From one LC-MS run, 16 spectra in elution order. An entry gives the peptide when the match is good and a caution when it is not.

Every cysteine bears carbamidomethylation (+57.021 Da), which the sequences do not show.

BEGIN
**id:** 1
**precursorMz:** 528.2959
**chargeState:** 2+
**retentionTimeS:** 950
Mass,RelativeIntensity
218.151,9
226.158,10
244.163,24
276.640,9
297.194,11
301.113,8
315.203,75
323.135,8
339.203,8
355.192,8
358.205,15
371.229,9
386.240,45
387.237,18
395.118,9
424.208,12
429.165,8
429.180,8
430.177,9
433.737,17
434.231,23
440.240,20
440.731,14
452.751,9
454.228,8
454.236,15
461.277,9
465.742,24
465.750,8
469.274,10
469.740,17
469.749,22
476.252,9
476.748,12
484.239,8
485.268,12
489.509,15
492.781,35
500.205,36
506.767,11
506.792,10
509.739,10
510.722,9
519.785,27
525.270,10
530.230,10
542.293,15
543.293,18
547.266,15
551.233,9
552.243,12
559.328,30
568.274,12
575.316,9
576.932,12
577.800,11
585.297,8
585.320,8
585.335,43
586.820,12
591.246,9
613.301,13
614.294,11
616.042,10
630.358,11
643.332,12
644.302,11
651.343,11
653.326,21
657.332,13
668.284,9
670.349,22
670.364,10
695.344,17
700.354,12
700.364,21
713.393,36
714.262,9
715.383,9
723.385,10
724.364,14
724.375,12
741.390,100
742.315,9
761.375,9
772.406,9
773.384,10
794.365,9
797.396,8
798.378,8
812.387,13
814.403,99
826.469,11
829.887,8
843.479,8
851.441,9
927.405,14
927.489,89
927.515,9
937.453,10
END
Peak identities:
244.163	y2
315.203	y3
386.240	y4
700.364	y7
670.349	b6
741.390	b7
297.194	y3-H2O
653.326	b6-NH3
724.364	b7-NH3
519.785	precursor-NH3^2
ID: EIINAEAAPK (confidence 70%); alternatively anything else (confidence 30%)

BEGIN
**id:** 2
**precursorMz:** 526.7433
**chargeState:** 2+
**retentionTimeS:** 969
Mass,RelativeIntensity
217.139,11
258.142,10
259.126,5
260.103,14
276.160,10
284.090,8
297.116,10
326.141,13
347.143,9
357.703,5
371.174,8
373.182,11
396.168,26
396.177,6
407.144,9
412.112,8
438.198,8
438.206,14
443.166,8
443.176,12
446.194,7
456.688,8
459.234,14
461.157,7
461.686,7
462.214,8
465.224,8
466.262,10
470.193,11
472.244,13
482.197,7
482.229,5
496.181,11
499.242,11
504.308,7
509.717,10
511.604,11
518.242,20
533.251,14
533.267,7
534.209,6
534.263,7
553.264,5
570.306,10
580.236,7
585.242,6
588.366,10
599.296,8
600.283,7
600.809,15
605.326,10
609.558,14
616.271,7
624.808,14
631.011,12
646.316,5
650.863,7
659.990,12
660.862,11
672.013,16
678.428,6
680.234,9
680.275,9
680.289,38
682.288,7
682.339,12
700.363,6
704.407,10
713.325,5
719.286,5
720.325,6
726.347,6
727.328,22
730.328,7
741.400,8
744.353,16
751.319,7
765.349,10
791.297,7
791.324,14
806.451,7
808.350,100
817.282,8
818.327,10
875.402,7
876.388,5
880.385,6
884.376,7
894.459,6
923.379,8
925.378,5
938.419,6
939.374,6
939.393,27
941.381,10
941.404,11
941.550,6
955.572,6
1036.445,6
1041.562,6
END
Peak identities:
276.160	y2
462.214	y4
533.251	y5
680.289	y6
808.350	y7
939.393	y8
470.193	y8^2
258.142	y2-H2O
259.126	y2-NH3
744.353	y7-CH4SO
791.324	y7-NH3
396.168	y7-NH3^2
438.198	y8-CH4SO^2
461.686	y8-NH3^2
713.325	b7-CH4SO
217.139	a2
ID: LMQM(+15.99)AGEEK (confidence 99%)
Chemical formula: C42H73N11O16S2
Cleavages seen: 6 of 8
Residues whose order the peaks leave open: G6-E7, E8-K9

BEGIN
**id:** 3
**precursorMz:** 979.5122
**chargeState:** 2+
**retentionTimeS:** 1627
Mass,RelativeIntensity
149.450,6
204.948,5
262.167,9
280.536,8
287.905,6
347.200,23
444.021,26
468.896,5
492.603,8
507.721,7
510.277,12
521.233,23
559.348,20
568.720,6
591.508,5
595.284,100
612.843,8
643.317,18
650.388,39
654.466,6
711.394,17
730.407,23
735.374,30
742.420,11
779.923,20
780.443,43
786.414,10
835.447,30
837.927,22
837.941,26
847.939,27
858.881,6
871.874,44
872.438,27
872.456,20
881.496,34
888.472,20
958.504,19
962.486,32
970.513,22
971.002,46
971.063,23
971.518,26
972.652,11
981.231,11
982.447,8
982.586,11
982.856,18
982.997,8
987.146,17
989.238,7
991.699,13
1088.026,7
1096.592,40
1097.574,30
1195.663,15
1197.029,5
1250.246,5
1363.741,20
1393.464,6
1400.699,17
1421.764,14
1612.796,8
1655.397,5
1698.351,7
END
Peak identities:
347.200	y3
559.348	y5
881.496	y8
1096.592	y11
1195.663	y12
1363.741	y14
872.456	y18^2
595.284	b6
847.939	b18-H2O^2
970.513	precursor-H2O^2
971.002	precursor-NH3^2
ID: LTADHGPAVSGAHNAIVTAR (confidence 90%)
Chemical formula: C83H136N28O27
Cleavages seen: 7 of 19
Residues whose order the peaks leave open: L1-T2, A3-G6, P7-A8, S10-A12, H13-A15, I16-V17, T18-R20

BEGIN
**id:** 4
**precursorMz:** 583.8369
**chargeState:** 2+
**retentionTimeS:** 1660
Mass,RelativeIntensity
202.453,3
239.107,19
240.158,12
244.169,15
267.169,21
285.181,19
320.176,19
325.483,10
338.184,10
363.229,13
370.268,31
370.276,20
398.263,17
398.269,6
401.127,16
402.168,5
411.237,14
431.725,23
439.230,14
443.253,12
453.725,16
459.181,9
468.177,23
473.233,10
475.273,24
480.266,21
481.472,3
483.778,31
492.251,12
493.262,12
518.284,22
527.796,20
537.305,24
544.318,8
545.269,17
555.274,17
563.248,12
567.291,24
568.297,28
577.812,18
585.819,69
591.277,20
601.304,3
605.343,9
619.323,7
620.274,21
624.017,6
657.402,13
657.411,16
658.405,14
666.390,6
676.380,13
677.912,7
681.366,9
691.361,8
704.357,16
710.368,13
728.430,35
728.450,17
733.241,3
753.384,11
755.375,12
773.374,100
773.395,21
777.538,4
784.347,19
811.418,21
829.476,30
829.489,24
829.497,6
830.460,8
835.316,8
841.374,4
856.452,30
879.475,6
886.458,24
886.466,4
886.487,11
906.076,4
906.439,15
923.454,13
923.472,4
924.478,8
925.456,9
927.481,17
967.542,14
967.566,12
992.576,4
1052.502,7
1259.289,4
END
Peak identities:
544.318	y5
657.402	y6
728.450	y7
829.489	y8
483.778	y9^2
338.184	b3
439.230	b4
879.475	b9
475.273	y9-NH3^2
518.284	y10-H2O^2
320.176	b3-H2O
492.251	b5-H2O
605.343	b6-H2O
676.380	b7-H2O
431.725	b9-NH3^2
411.237	a4
ID: ISHTALANAIR (confidence 99%)
Chemical formula: C50H87N17O15
Cleavages seen: 6 of 10
Residues whose order the peaks leave open: I1-S2, A7-A9, I10-R11

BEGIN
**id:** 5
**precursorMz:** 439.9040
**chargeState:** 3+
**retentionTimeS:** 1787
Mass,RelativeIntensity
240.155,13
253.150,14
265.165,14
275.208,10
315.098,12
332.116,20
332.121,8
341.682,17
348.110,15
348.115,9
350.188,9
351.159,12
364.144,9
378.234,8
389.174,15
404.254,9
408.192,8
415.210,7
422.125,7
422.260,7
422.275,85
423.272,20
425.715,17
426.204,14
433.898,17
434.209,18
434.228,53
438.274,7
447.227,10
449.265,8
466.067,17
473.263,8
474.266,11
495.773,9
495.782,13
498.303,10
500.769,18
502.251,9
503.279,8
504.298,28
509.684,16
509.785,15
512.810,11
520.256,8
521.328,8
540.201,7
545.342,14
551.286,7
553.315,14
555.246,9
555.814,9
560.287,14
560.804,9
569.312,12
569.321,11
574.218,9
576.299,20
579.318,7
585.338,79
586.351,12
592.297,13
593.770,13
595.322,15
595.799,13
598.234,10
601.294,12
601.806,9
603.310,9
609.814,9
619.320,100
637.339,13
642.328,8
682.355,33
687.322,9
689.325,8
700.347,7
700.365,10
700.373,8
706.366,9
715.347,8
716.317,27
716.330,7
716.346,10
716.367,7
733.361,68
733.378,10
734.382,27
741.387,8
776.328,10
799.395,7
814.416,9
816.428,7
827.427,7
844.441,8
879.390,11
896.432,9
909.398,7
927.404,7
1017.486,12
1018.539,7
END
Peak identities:
275.208	y2
422.275	y3
585.338	y4
350.188	y5^2
814.416	y6
609.814	y9^2
504.298	b4
619.320	b5
733.361	b6
896.432	b7
682.355	y5-NH3
341.682	y5-NH3^2
601.294	y9-NH3^2
715.347	b6-H2O
716.330	b6-NH3
879.390	b7-NH3
433.898	precursor-H2O^3
434.228	precursor-NH3^3
ID: VRFTDNYFKK (confidence 99%)
Chemical formula: C62H92N16O16
Cleavages seen: 6 of 9
Residues whose order the peaks leave open: R2-T4

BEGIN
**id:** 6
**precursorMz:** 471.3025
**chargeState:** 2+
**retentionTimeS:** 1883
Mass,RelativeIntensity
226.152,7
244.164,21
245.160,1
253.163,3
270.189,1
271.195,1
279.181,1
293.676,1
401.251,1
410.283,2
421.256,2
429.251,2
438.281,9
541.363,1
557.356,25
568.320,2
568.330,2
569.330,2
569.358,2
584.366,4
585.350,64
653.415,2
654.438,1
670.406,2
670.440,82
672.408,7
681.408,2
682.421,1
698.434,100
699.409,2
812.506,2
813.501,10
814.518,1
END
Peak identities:
244.164	y2
672.408	y6
270.189	b2
438.281	b4
585.350	b5
698.434	b6
253.163	b2-NH3
421.256	b4-NH3
568.320	b5-NH3
681.408	b6-NH3
557.356	a5
670.440	a6
429.251	int PAFI
ID: LRPAFIPK (confidence 95%)
Chemical formula: C46H76N12O9
Cleavages seen: 4 of 7
Residues whose order the peaks leave open: L1-R2, P3-A4, P7-K8

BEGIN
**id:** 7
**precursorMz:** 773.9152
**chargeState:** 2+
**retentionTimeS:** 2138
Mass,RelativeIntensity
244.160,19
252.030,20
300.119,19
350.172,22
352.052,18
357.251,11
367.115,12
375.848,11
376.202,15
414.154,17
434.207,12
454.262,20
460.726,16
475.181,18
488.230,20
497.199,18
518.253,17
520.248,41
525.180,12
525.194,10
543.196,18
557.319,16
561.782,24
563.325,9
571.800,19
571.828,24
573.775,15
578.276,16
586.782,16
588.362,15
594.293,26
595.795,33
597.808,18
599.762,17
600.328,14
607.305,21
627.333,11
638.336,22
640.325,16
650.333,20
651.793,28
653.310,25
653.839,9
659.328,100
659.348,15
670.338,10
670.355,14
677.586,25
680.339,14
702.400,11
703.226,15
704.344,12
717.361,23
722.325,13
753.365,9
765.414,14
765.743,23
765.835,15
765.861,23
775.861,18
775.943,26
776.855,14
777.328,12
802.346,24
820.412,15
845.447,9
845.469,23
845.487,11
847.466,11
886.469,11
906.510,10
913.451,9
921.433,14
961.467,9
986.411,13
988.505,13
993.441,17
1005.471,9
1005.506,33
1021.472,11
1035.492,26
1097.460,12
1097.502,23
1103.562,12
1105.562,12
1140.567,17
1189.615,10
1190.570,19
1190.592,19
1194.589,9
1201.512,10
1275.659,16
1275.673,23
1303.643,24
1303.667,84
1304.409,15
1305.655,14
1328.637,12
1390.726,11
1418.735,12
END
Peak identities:
357.251	y3
1390.726	y13
520.248	b4
460.726	b8^2
595.795	b11^2
1303.667	b12
1275.673	a12
ID: RAYEEGLTNVGIPK (confidence 90%)
Chemical formula: C68H111N19O22
Cleavages seen: 5 of 13
Residues whose order the peaks leave open: A2-E4, E5-T8, N9-G11, P13-K14

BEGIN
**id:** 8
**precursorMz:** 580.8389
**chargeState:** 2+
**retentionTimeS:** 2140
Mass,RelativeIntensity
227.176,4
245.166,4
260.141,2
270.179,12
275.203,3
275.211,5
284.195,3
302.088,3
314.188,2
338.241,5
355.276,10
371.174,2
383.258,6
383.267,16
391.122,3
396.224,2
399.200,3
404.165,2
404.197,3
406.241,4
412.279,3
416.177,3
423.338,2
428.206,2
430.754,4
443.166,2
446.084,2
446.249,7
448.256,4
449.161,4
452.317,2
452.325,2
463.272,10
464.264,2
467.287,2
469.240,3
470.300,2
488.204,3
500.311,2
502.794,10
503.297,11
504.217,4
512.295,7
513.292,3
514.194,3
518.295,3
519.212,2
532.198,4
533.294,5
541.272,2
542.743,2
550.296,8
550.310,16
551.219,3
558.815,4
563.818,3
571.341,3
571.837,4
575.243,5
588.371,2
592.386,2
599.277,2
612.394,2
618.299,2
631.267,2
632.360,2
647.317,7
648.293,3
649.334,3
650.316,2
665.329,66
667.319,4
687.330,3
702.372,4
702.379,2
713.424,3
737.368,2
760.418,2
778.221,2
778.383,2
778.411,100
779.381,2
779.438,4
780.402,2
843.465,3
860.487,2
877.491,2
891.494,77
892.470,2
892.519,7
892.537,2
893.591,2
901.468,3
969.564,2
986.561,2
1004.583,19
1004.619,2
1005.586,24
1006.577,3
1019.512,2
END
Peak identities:
275.211	y2
406.241	y3
463.272	y4
550.296	y5
665.329	y6
778.411	y7
891.494	y8
446.249	y8^2
1004.583	y9
502.794	y9^2
270.179	b3
383.267	b4
647.317	y6-H2O
648.293	y6-NH3
986.561	y9-H2O
571.837	precursor-H2O^2
227.176	int LL
260.141	int MK
404.197	int SGMK
503.297	y9^2 M+1
ID: GVLLIDSGMKK (confidence 99%)
Chemical formula: C51H93N13O15S
Cleavages seen: 8 of 10
Residues whose order the peaks leave open: G1-V2

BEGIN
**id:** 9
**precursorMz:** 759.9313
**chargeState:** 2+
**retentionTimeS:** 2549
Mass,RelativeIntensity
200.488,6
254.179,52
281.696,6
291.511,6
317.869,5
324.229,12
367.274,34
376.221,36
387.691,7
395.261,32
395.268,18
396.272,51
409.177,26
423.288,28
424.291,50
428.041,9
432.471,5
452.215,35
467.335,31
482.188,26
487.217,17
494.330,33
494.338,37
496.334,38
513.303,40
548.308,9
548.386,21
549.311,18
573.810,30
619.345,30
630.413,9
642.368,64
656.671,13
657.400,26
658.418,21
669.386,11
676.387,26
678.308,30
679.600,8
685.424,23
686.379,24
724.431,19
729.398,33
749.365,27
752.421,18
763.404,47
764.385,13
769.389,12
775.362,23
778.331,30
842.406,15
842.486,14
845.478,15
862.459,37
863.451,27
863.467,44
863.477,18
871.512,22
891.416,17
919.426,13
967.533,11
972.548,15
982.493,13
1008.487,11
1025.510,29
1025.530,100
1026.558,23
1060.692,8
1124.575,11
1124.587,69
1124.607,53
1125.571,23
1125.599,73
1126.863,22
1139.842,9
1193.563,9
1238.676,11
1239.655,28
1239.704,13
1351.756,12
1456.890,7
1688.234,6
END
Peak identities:
376.221	y3
548.308	y5
763.404	y7
862.459	y8
1025.530	y9
1124.587	y10
619.345	y11^2
395.268	b4
494.330	b5
657.400	b6
1008.487	y9-NH3
367.274	a4
324.229	int PLI
1125.599	y10 M+1
ID: APLIVYVNTTAQTK (confidence 99%)
Chemical formula: C69H115N17O21
Cleavages seen: 7 of 13
Residues whose order the peaks leave open: A1-L3, N8-T9, T10-A11, Q12-K14

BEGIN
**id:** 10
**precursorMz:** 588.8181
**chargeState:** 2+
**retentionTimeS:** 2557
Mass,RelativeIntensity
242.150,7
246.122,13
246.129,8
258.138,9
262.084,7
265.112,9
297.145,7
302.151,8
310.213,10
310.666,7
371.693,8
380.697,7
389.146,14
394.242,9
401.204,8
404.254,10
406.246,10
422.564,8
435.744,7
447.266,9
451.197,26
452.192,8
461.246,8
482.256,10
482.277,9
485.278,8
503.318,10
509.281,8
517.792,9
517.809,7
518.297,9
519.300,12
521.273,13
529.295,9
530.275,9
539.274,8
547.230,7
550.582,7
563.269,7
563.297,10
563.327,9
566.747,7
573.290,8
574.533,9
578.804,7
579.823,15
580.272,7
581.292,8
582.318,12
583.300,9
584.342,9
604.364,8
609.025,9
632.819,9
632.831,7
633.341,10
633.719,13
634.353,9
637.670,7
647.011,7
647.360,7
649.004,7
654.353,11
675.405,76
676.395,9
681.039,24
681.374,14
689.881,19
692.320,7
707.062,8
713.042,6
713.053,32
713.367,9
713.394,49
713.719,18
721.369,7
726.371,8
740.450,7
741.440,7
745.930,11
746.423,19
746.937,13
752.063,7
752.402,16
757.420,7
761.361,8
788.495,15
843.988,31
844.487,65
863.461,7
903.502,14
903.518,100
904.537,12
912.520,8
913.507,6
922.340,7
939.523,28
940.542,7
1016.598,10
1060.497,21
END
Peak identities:
404.254	y4
503.318	y5
604.364	y6
675.405	y7
788.495	y8
903.518	y9
1016.598	y10
389.146	b3
246.129	a2
579.823	precursor-H2O^2
401.204	int DIAT
ID: CIDIATVGSLK (confidence 99%)
Chemical formula: C50H89N13O17S
Cleavages seen: 7 of 10
Residues whose order the peaks leave open: G8-K11

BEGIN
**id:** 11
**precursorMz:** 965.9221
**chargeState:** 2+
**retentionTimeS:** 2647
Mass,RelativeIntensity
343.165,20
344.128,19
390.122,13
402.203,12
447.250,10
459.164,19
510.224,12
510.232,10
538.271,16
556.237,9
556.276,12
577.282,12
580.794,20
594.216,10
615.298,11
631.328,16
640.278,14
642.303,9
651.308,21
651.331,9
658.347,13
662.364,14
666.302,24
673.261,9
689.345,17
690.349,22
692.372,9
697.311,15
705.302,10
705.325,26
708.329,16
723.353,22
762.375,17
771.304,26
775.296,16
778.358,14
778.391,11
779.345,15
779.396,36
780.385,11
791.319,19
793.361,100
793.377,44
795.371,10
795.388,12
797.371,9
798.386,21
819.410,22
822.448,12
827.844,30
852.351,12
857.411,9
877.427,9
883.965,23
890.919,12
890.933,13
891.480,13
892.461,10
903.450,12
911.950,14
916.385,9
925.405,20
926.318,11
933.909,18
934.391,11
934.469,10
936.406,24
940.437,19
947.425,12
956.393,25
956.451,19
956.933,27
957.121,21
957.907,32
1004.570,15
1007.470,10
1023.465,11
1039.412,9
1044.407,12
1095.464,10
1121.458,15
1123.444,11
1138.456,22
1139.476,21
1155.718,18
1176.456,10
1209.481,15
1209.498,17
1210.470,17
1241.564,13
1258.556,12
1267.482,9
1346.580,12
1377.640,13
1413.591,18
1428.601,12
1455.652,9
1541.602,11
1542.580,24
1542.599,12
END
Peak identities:
793.361	y7
1209.481	y11
1541.602	y14
771.304	y14^2
827.844	y15^2
651.308	b5
1023.465	b9
1138.456	b10
705.325	b6-NH3
1121.458	b10-NH3
1346.580	b13-NH3
956.933	precursor-H2O^2
1542.599	y14 M+1
ID: YIIM(+15.99)NADEGDPGAFMDR (confidence 90%)
Chemical formula: C82H123N21O29S2
Cleavages seen: 6 of 16
Residues whose order the peaks leave open: Y1-I2, M4-N5, D7-G9, P11-R17

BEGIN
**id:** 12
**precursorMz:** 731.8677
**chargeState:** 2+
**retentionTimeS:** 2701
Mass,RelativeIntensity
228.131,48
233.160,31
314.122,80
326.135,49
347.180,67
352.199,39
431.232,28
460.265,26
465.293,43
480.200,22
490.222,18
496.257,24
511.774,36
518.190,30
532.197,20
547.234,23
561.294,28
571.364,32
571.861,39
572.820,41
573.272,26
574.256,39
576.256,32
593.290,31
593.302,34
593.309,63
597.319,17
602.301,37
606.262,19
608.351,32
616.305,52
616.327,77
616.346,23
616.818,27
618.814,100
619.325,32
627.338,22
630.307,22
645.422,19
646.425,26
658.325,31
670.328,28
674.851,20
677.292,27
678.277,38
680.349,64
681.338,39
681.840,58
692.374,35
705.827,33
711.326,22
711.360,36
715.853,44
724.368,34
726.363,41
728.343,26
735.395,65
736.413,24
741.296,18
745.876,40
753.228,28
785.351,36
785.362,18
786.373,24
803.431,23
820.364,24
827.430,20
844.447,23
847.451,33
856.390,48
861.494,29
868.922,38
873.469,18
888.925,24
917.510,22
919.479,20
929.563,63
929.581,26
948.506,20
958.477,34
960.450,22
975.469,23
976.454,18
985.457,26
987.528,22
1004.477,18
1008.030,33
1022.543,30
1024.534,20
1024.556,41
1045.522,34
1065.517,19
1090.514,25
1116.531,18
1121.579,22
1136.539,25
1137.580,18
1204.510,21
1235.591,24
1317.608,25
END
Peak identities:
460.265	y4
735.395	y7
1235.591	y11
674.851	y12^2
228.131	b2
490.222	b4
728.343	b6
785.362	b7
856.390	b8
1116.531	b10
326.135	b3-NH3
573.272	b5-H2O
574.256	b5-NH3
985.457	b9-H2O
ID: NLDFTHGAFLAEK (confidence 90%)
Chemical formula: C67H99N17O20
Cleavages seen: 8 of 12
Residues whose order the peaks leave open: D3-F4, T5-H6, A11-K13

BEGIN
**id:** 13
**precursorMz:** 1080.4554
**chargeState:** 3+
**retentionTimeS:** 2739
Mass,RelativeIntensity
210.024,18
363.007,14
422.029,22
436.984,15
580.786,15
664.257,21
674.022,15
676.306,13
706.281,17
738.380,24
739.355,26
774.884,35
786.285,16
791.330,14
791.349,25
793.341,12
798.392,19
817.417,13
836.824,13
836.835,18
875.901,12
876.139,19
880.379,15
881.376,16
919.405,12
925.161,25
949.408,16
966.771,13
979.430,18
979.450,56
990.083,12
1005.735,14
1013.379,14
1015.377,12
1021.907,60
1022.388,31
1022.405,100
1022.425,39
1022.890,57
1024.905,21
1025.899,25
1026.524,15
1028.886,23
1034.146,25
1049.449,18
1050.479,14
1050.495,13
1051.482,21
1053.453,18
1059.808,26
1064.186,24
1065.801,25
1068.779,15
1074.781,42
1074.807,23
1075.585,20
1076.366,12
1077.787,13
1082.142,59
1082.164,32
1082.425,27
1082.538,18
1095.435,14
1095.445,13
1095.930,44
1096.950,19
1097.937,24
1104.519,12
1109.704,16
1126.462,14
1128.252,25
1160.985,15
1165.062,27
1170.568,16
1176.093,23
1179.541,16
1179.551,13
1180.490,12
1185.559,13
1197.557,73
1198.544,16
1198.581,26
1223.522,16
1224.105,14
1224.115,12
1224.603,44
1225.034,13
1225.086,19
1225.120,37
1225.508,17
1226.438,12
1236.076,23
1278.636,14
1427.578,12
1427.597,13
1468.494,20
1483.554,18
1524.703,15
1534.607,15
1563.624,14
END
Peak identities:
791.349	y6
919.405	y7
706.281	y12^2
786.285	y13^2
836.824	y14^2
1021.907	y17^2
1095.435	y18^2
1180.490	y20^2
880.379	b8
979.450	b9
1050.479	b10
1197.557	b11
1096.950	b19^2
1160.985	b21^2
1013.379	y17-NH3^2
676.306	b6-H2O
1179.541	b11-H2O
1074.781	precursor-NH3^3
881.376	b8 M+1
1022.405	y17^2 M+1
ID: EHGQEIADVAFPCITCGM(+15.99)CGAQCENNVR (confidence 90%)
Chemical formula: C129H203N41O47S5
Cleavages seen: 10 of 27
Residues whose order the peaks leave open: E1-D8, P12-I14, G17-C19, G20-A21, C23-R28

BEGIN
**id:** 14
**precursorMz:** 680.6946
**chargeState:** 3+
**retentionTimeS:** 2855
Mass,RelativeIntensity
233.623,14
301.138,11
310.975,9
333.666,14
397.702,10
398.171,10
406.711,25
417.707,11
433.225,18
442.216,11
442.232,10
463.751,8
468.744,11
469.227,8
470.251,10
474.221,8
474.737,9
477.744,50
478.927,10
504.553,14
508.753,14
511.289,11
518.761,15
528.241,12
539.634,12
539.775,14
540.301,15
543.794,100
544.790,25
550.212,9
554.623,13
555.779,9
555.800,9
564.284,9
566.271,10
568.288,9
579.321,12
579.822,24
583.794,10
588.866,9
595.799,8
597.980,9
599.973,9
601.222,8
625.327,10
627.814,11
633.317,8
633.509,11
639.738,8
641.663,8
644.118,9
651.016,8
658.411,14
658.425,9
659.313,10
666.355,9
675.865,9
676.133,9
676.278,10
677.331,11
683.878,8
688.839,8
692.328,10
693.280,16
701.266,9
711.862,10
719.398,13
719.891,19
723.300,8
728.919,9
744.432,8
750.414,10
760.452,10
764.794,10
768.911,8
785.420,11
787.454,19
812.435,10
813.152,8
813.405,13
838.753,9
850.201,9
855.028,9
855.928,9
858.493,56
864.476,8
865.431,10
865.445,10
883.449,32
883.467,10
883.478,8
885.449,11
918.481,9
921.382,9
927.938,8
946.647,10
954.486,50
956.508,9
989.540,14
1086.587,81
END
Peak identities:
658.411	y6
787.454	y7
858.493	y8
989.540	y9
1086.587	y10
543.794	y10^2
579.321	y11^2
474.221	b4
406.711	b7^2
883.449	b8
442.232	b8^2
954.486	b9
477.744	b9^2
666.355	b6-H2O
397.702	b7-H2O^2
865.445	b8-H2O
433.225	b8-H2O^2
468.744	b9-H2O^2
469.227	b9-NH3^2
ID: EKTDPLQAAPMAEGIVLEK (confidence 90%)
Chemical formula: C89H150N22O30S
Cleavages seen: 8 of 18
Residues whose order the peaks leave open: E1-D4, P5-Q7, G14-K19

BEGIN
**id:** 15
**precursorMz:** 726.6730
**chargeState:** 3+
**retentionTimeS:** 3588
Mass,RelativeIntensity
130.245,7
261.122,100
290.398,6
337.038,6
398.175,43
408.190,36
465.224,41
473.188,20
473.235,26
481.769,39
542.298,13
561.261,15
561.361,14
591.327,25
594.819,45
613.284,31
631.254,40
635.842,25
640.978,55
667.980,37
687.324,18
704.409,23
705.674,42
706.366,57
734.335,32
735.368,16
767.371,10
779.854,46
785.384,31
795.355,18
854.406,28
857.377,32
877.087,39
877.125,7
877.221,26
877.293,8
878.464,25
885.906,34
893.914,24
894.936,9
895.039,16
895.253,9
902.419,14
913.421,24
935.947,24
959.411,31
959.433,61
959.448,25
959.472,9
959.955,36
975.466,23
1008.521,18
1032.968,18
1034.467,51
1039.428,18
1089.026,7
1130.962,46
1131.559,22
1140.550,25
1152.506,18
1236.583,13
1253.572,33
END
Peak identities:
795.355	y6
398.175	y6^2
1039.428	y8
1152.506	y9
885.906	y15^2
959.448	y16^2
1032.968	y17^2
261.122	b2
408.190	b3
785.384	b13^2
959.955	y16^2 M+1
ID: LM(+15.99)FPVEHGVIEDWMAMEK (confidence 90%)
Chemical formula: C98H148N22O28S3
Cleavages seen: 7 of 17
Residues whose order the peaks leave open: P4-V9, E11-D12, M14-K18

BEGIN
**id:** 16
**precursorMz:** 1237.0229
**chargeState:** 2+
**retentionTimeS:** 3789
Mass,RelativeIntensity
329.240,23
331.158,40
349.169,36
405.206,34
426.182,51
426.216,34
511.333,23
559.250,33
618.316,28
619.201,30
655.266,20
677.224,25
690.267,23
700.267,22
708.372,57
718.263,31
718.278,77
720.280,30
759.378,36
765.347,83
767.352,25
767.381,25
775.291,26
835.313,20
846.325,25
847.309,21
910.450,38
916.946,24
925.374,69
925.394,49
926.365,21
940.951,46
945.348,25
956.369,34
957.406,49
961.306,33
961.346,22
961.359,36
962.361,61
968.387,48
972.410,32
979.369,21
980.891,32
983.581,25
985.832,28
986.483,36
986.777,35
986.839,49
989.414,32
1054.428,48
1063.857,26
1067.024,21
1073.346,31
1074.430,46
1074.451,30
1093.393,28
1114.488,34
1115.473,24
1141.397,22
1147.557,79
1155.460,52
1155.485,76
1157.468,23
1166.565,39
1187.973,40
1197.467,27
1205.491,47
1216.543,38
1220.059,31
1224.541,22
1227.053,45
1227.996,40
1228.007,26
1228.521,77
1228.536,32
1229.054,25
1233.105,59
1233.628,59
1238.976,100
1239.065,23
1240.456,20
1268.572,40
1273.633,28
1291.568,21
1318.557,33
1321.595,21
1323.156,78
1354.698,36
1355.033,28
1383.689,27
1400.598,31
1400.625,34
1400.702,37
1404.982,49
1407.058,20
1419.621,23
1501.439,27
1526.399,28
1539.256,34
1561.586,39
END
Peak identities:
765.347	y5
925.374	y6
1054.428	y7
1155.460	y8
1268.572	y9
619.201	b6
718.278	b7
775.291	b8
846.325	b9
961.359	b10
1074.451	b11
1205.491	b12
1318.557	b13
1419.621	b14
700.267	b7-H2O
1228.007	precursor-H2O^2
1228.521	precursor-NH3^2
ID: MDEGDAVGADIMLTECPFCWR (confidence 99%)
Chemical formula: C104H157N27O35S4
Cleavages seen: 11 of 20
Residues whose order the peaks leave open: M1-A6, P17-R21

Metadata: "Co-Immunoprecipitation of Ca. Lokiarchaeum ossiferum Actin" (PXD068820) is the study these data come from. Sample organism: Candidatus Lokiarchaeum ossiferum. The protease used was trypsin. Instrument = timsTOF HT.